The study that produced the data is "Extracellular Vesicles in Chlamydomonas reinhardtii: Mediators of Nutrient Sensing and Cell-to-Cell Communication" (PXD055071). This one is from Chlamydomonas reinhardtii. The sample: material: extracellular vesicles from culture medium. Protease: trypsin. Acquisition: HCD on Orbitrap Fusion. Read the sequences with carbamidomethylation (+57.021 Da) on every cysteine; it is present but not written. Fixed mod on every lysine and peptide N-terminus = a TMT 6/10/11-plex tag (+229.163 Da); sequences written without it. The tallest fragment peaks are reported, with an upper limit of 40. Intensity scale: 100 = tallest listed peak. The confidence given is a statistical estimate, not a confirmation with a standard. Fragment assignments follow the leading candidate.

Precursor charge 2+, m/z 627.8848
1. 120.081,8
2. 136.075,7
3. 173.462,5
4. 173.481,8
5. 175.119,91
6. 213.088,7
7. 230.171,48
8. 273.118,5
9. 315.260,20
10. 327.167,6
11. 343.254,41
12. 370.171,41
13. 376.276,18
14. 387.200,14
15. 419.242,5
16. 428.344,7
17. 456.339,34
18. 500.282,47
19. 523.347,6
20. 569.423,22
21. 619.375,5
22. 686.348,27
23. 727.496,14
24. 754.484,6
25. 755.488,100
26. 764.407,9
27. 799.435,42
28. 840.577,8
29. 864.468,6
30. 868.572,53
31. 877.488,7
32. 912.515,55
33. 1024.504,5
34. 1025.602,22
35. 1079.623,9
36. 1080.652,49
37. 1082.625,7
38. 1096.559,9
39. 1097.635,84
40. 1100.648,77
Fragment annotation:
175.119: y1
213.088: internal-PD
230.171: tag ion
273.118: y2-NH3
315.260: a1
343.254: b1
370.171: y3-NH3
387.200: y3
428.344: a2
456.339: b2
500.282: y4
569.423: b3
619.375: parent-NH3++
686.348: y6
727.496: a5
755.488: b5
799.435: y7
840.577: a6
868.572: b6
912.515: y8
1080.652: b8
Sequence: LLLGEIPDR [0.99]
Mods: only the fixed ones
Elemental formula: C54[13C]4H100N13[15N]O16
Matched intensity: 71%
Cleavages seen: 6 of 8
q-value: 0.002
Taxon: Chlamydomonas reinhardtii
Residues the ladder does not order: G4-E5, P7-D8